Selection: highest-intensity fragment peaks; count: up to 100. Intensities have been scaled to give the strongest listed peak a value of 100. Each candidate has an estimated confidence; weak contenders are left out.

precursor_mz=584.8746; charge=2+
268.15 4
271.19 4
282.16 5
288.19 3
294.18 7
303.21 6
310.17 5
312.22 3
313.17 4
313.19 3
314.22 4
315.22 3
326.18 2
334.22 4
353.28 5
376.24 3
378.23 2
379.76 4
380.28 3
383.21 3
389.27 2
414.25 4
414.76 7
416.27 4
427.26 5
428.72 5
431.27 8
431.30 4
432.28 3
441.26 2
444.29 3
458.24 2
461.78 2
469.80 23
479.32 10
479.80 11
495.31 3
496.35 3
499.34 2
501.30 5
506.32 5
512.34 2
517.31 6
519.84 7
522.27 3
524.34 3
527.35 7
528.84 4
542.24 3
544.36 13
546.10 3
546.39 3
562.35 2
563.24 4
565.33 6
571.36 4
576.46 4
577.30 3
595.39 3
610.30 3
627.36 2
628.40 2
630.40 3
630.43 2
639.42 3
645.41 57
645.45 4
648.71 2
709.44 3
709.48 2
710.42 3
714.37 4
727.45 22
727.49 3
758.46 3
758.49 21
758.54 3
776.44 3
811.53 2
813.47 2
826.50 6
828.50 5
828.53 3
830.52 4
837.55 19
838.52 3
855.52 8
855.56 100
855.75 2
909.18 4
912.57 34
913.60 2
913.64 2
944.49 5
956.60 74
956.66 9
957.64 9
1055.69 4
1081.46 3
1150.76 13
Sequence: LVTPLTLQRK
Estimated confidence: 0.99
Precursor error: +0.6 ppm | Matched intensity: 44% | Backbone bonds with an ion: 7 of 9 | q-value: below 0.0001 | Residues the ladder does not order: L1-V2, R9-K10
Explained peaks: y2+ (303.21) | y3-NH3+ (414.25) | y3+ (431.27) | y8-H2O++ (469.80) | a5+ (496.35) | b5+ (524.34) | y4+ (544.36) | y5+ (645.41) | int. PLTLQR (709.44) | y6+ (758.49) | y7-NH3+ (838.52) | y7+ (855.56) | y8+ (956.60)

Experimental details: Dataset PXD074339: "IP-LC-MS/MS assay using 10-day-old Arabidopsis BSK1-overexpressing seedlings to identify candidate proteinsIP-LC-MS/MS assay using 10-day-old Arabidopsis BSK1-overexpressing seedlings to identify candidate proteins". Taxonomy: Arabidopsis thaliana. Recorded for this sample: material: seedlings; time: 10 days; extract: anti-GFP immunoprecipitation. Protein digestion was performed with trypsin. Instrument = timsTOF Pro; fragmentation = CID.